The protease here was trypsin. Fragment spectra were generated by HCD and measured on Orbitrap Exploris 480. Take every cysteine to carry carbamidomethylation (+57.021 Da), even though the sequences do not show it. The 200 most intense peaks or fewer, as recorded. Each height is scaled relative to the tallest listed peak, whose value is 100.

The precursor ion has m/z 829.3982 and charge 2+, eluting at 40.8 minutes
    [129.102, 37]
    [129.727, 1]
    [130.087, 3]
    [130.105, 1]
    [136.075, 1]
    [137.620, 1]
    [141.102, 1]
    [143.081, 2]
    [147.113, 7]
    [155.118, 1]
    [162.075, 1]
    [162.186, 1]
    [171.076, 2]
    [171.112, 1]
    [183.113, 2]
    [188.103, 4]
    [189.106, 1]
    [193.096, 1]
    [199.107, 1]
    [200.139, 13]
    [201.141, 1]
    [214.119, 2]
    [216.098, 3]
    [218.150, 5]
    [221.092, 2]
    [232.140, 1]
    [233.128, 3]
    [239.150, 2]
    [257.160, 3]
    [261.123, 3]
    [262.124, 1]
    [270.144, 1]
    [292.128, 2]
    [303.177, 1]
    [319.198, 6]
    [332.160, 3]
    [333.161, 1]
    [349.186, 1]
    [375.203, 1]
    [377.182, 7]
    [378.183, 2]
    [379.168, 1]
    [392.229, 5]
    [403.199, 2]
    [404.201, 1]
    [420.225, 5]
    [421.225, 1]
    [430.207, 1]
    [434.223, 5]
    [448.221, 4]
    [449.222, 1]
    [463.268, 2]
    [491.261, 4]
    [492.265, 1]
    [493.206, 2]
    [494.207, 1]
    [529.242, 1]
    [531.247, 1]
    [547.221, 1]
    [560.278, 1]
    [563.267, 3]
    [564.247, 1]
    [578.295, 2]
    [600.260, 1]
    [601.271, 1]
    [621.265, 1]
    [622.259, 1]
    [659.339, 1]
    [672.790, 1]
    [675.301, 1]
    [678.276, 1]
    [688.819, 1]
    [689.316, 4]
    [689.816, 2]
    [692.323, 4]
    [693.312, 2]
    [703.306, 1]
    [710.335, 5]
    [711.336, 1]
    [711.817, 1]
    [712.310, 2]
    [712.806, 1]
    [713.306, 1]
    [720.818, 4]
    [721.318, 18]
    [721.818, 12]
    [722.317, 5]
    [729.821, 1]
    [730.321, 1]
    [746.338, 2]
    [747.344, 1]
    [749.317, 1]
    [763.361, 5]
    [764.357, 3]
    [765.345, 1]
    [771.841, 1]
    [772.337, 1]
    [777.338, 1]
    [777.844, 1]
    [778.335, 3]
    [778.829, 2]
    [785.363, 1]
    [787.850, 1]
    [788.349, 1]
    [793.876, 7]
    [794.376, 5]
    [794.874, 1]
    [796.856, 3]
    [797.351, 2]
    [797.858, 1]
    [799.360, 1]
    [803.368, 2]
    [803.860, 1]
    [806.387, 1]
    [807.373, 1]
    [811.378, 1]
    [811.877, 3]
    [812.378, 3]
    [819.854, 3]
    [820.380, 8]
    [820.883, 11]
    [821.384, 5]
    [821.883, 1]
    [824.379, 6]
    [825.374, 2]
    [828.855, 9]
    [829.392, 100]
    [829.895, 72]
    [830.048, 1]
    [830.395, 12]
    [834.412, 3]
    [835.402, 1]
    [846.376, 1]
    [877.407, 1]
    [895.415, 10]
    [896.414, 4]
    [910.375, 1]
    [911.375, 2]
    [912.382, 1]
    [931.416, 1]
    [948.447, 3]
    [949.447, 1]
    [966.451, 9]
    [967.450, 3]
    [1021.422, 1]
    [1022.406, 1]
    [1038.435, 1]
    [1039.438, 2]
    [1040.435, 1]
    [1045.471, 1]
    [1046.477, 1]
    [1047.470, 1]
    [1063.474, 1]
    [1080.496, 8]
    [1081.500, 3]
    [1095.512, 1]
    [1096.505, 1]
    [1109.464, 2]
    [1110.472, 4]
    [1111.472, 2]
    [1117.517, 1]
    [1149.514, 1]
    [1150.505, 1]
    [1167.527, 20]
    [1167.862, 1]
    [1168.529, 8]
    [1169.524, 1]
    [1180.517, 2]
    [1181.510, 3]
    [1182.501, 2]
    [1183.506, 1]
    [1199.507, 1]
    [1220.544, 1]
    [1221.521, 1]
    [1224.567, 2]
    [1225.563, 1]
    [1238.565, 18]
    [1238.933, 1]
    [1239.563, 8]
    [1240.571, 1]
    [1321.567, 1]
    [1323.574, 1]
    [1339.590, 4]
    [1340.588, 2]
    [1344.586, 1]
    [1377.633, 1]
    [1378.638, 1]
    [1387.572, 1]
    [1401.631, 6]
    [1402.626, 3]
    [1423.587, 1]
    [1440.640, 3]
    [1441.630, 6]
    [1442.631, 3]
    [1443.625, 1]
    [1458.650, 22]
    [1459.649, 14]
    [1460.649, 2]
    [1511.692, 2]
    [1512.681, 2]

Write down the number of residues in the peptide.
It has 16 residues.

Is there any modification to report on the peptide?
No reportable modification.

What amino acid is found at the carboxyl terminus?
Residue: lysine (K).

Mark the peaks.
829.392 [precursor++] | 829.895 [precursor++ 13C] | 129.102 [y1-H2O] | 1458.650 [y14] | 1167.527 [y11] | 721.318 [y14-NH3++] | 1238.565 [y12] | 1459.649 [y14 13C] | 200.139 [b2] | 721.818 [y14-NH3++ 13C] | 830.395 [precursor++ 13C2] | 820.883 [precursor-NH3++] | 895.415 [y8] | 966.451 [y9] | 1239.563 [y12 13C] | 1168.529 [y11 13C] | 1080.496 [y10] | 147.113 [y1] | 793.876 [y15++] | 319.198 [y3] | 824.379 [y7] | 1441.630 [y14-NH3] | 1401.631 [y13] | 420.225 [b4] | 218.150 [y2] | 434.223 [y4] | 710.335 [y6] | 794.376 [y15++ 13C] | 392.229 [a4] | 722.317 [y14-NH3++ 13C2] | 821.384 [precursor-NH3++ 13C] | 491.261 [b5] | 896.414 [y8 13C] | 720.818 [b14++] | 1339.590 [b13] | 563.267 [y5] | 1442.631 [y14-NH3 13C] | 1081.500 [y10 13C] | 967.450 [y9 13C] | 1402.626 [y13 13C] | 834.412 [b9] | 1440.640 [b14] | 257.160 [b3] | 948.447 [b10] | 130.087 [y1-NH3] | 578.295 [b6] | 463.268 [a5] | 1224.567 [b12] | 292.128 [internal-GYA] | 403.199 [b4-NH3] | 1460.649 [y14 13C2] | 239.150 [b3-H2O] | 712.310 [b14-NH3++] | 693.312 [y6-NH3] | 183.113 [b2-NH3] | 1340.588 [b13 13C] | 143.081 [internal-AA] | 221.092 [internal-GY] | 1095.512 [b11] | 712.806 [b14-NH3++ 13C] | 1169.524 [y11 13C2] | 1150.505 [y11-NH3] | 949.447 [b10 13C] | 136.075 [Imm-Y] | 794.874 [y15++ 13C2] | 1149.514 [y11-H2O] | 730.321 [y14++ 13C] | 1443.625 [y14-NH3 13C2] | 1240.571 [y12 13C2] | 349.186 [internal-KGY] | 711.336 [y6 13C] | 193.096 [internal-GY-CO] | 821.883 [precursor-NH3++ 13C2] | 560.278 [b6-H2O] | 404.201 [b4-NH3 13C] | 1225.563 [b12 13C] | 785.363 [y15-NH3++] | 1063.474 [y10-NH3] | 421.225 [b4 13C] | 201.141 [b2 13C] | 130.105 [y1-H2O 13C] | 711.817 [b14-H2O++] | 1220.544 [y12-H2O] | 729.821 [y14++] | 492.265 [b5 13C] | 713.306 [b14-NH3++ 13C2] | 877.407 [y8-H2O]

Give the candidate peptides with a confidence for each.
{"AKGYASNAANFEDTAK": "99%"}
Likely also present: NTPYAAQM(ox)AAQDCAK (2+, m/z 828.36): 216.098 [b2] | 378.183 [y3] | 493.206 [y4] | 621.265 [y5] | 910.375 [y8] | 1038.435 [y9] | 1109.464 [y10]